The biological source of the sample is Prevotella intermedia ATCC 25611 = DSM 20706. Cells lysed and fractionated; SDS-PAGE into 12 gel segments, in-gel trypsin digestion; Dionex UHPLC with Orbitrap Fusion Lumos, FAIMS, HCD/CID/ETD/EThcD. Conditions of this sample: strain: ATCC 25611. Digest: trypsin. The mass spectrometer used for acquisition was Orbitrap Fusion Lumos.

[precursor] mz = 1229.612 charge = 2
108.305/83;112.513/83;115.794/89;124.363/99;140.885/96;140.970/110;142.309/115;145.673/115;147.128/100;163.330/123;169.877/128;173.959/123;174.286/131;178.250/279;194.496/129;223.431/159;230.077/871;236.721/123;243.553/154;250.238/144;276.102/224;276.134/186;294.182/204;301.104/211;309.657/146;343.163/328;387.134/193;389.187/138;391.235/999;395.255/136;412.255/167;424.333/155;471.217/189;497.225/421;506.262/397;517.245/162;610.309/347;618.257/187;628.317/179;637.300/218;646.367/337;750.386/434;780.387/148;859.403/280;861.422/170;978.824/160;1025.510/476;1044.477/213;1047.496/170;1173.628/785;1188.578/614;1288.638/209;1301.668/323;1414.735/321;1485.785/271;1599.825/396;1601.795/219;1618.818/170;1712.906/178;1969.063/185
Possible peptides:
* DNIQM(ox)QINALLYFQIMDPFK (prob. 99%)
PTMs: oxidation on M5; Calculated mass: 2457.2072 Da; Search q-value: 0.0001; Stretches of unproven order: D1-N2, F13-Q14, F19-K20
Labelled peaks:
294.18	y2
391.24	y3
506.26	y4
637.30	y5
750.39	y6
1025.51	y8
1188.58	y9
1301.67	y10
1414.74	y11
1485.79	y12
1599.83	y13
1712.91	y14
230.08	b2
343.16	b3
471.22	b4
618.26	b5
859.40	b7
1044.48	b9
861.42	y7-NH3
276.10	QM(ox) internal
276.13	FQ internal
389.19	IQM(ox) internal
412.26	INAL internal
517.25	IQM(ox)Q internal